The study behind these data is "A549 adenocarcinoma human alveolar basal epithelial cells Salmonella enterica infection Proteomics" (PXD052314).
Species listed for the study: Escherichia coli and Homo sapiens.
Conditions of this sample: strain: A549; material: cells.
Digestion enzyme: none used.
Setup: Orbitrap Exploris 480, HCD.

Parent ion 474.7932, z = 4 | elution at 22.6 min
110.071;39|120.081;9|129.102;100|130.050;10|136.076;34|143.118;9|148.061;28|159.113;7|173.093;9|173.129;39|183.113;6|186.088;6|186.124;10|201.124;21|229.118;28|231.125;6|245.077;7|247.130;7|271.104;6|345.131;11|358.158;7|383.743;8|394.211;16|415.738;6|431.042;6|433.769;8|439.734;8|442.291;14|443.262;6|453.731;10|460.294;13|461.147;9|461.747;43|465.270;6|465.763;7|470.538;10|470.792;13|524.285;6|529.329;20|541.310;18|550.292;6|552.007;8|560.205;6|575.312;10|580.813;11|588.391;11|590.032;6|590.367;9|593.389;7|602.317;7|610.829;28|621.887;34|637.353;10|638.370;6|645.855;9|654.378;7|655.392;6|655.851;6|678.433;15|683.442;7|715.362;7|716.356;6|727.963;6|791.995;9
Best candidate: KNAGAVIGKGGKNIKALRT, very high, 99%
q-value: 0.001
Source protein: Heterogeneous nuclear ribonucleoprotein K (HNRNPK, P61978)
Location: 52-70
Species: Homo sapiens
Precursor neutral mass: 1895.144 Da
Ions assigned:
m/z 186.12: y_3-H2O 2+
m/z 443.26: y_4-NH3
m/z 460.29: y_4
m/z 470.54: parent-NH3 4+
m/z 470.79: parent-NH3 4+ isotope
m/z 524.29: b_6-NH3
m/z 529.33: y_10 2+
m/z 541.31: b_6
m/z 552.01: y_17 3+
m/z 588.39: y_5
m/z 590.03: y_18 3+
m/z 590.37: y_18 3+ isotope
m/z 621.89: y_12 2+
m/z 678.43: y_13 2+
m/z 727.96: y_14 2+
m/z 792.00: y_16 2+